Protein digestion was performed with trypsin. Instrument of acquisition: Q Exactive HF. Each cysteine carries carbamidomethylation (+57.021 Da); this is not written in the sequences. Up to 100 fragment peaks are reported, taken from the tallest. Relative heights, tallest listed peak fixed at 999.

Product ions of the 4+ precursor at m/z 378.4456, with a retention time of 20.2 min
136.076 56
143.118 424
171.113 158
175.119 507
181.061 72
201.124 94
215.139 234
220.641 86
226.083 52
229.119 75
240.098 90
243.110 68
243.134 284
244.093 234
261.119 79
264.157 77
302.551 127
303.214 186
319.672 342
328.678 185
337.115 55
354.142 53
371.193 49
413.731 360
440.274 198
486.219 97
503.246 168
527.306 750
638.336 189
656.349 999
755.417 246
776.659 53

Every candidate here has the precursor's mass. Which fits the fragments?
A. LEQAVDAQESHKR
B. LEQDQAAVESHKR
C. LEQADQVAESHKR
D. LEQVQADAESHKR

Which one? B, LEQDQAAVESHKR. The matched b and y ions number 10 for A, 13 for B, 11 for C and 10 for D.

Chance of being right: 99%
Peak annotations: 175.119: y1; 303.214: y2; 440.274: y3; 220.641: y3(2+); 527.306: y4; 264.157: y4(2+); 656.349: y5; 328.678: y5(2+); 755.417: y6; 413.731: y7(2+); 243.134: b2; 371.193: b3; 486.219: b4; 638.336: y5-H2O; 319.672: y5-H2O(2+); 215.139: a2; 143.118: int AV-CO; 171.113: int AV; 201.124: int VE-CO; 229.119: int VE; 244.093: int QD; 354.142: int ESH